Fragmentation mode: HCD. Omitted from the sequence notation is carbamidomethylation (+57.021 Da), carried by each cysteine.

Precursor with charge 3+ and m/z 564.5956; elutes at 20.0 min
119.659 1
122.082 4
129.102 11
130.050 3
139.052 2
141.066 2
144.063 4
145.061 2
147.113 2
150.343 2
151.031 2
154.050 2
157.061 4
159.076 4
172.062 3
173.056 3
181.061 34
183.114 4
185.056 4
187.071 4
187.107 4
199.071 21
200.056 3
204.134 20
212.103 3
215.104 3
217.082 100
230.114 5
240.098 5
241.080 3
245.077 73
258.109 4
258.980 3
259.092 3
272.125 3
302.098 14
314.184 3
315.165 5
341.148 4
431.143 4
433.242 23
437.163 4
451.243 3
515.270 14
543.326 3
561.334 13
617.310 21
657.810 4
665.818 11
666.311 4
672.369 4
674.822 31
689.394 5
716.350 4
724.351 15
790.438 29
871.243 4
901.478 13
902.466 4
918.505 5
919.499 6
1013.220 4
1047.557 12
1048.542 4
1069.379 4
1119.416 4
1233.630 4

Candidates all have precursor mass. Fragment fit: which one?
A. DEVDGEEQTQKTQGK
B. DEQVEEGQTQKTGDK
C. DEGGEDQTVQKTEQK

Answer: A (DEVDGEEQTQKTQGK). b and y ion matches: 13 for A, 3 for B and 4 for C.

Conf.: near certain, 99%
Annotated peaks: 129.102 = y1-H2O+, 145.061 = int(DG-CO), 147.113 = y1+, 159.076 = int(GE-CO), 173.056 = int(DG), 187.071 = int(GE), 187.107 = y2-NH3+, 204.134 = y2+, 212.103 = int(QT-H2O), 215.104 = int(VD), 217.082 = a2+, 230.114 = int(QT), 240.098 = int(EQ-H2O), 241.080 = int(EE-H2O), 245.077 = b2+, 258.109 = int(EQ), 259.092 = int(EE), 272.125 = int(VDG), 302.098 = int(DGE), 314.184 = y3-H2O+, 315.165 = y3-NH3+, 431.143 = int(DGEE), 433.242 = y4+, 451.243 = y8-NH3++, 515.270 = y9-H2O++, 543.326 = y5-H2O+, 561.334 = y5+, 617.310 = y11++, 665.818 = y12-H2O++, 666.311 = y12-NH3++, 672.369 = y6-NH3+, 674.822 = y12++, 689.394 = y6+, 724.351 = y13++, 790.438 = y7+, 901.478 = y8-NH3+, 918.505 = y8+, 1047.557 = y9+, 1233.630 = y11+